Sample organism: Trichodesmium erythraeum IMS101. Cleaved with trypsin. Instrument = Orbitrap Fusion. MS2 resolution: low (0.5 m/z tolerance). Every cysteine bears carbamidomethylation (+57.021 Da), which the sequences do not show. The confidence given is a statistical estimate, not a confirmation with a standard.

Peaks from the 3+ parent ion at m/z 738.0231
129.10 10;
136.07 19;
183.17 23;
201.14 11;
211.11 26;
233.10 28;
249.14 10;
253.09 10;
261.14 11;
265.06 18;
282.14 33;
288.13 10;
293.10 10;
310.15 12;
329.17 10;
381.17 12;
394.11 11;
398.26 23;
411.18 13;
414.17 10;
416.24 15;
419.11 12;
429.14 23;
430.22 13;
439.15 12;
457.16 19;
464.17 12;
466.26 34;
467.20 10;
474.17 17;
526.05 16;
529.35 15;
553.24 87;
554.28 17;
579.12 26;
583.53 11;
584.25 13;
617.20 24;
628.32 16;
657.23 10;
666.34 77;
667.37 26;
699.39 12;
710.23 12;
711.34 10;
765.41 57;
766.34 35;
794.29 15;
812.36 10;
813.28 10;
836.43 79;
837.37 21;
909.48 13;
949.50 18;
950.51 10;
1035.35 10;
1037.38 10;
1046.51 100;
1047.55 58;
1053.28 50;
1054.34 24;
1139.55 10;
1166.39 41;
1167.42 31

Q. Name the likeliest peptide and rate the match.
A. EPTFCMGDDIPLAVLSGRPH
Match confidence: almost certain
Other candidates: n/a

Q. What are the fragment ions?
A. 253.09 [y2]; 310.15 [b3-H2O]; 457.16 [b4-H2O]; 464.17 [y13(3+)]; 466.26 [y4]; 467.20 [y4+i]; 553.24 [y5]; 554.28 [y5+i]; 617.20 [b5-H2O]; 666.34 [y6]; 667.37 [y6+i]; 765.41 [y7]; 836.43 [y8]; 837.37 [y8+i]; 949.50 [y9]; 950.51 [y9+i]; 1035.35 [b9-H2O]; 1046.51 [y10]; 1047.55 [y10+i]; 1053.28 [b9]; 1054.34 [b9+i]; 1166.39 [b10]; 1167.42 [b10+i]

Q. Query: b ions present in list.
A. b9 and b10.